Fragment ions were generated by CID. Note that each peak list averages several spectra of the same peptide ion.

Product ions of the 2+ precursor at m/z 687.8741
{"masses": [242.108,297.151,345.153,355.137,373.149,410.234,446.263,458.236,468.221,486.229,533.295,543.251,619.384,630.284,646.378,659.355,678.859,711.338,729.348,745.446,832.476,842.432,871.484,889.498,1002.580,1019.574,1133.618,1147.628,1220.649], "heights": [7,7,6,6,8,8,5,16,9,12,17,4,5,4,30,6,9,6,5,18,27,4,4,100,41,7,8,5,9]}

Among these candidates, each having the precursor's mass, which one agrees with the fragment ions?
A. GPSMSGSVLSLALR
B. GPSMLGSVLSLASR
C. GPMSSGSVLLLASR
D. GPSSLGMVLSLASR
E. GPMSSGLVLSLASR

B, sequence GPSMLGSVLSLASR. Tally of matched b and y ions: 6 for A, 17 for B, 5 for C, 11 for D and 11 for E.

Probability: 0.99
Identified fragments: 446.263 (y4), 533.295 (y5), 646.378 (y6), 745.446 (y7), 832.476 (y8), 889.498 (y9), 1002.580 (y10), 1133.618 (y11), 1220.649 (y12), 659.355 (y13++), 242.108 (b3), 373.149 (b4), 486.229 (b5), 543.251 (b6), 630.284 (b7), 729.348 (b8), 842.432 (b9), 871.484 (y9-H2O), 355.137 (b4-H2O), 468.221 (b5-H2O), 711.338 (b8-H2O), 345.153 (a4), 458.236 (a5), 678.859 (p-H2O++)